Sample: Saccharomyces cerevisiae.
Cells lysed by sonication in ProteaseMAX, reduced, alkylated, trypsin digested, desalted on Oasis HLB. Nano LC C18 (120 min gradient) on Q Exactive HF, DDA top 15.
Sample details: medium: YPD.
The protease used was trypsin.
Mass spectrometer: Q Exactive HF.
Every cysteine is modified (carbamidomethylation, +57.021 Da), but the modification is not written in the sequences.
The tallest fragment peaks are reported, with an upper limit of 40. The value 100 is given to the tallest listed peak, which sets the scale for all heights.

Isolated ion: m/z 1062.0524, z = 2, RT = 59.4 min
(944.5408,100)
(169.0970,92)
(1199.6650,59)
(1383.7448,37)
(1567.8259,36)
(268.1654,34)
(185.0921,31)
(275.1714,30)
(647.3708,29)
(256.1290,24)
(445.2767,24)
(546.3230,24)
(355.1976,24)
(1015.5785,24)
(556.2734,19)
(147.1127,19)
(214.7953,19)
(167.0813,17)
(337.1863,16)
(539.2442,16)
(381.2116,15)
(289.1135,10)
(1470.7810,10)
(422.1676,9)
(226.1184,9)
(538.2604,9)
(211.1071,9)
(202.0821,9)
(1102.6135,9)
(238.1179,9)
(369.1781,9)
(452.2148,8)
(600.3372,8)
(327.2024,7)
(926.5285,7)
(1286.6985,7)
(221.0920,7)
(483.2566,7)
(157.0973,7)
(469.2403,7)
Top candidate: PAVSNSPSPSPSAPSLTTGLGAK (confidence 99%)
Elemental formula: C91H151N25O33 | Calculated mass: 2122.0906 Da | Matched intensity: 91% | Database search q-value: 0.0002 | Protein: Protein SCP160 (SCP160, P06105) | Species: Saccharomyces cerevisiae
Peak annotations: 147.1127 [y1] | 275.1714 [y3] | 445.2767 [y5] | 546.3230 [y6] | 647.3708 [y7] | 944.5408 [y10] | 1015.5785 [y11] | 1102.6135 [y12] | 1199.6650 [y13] | 600.3372 [y13++] | 1286.6985 [y14] | 1383.7448 [y15] | 1470.7810 [y16] | 1567.8259 [y17] | 169.0970 [b2] | 268.1654 [b3] | 355.1976 [b4] | 469.2403 [b5] | 556.2734 [b6] | 926.5285 [y10-H2O] | 337.1863 [b4-H2O] | 452.2148 [b5-NH3] | 538.2604 [b6-H2O] | 539.2442 [b6-NH3] | 327.2024 [a4] | 157.0973 [int SP-CO] | 167.0813 [int SP-H2O] | 185.0921 [int SP] | 202.0821 [int SN] | 238.1179 [int PSA-H2O] | 256.1290 [int PSA] | 289.1135 [int SNS] | 369.1781 [int SPSP]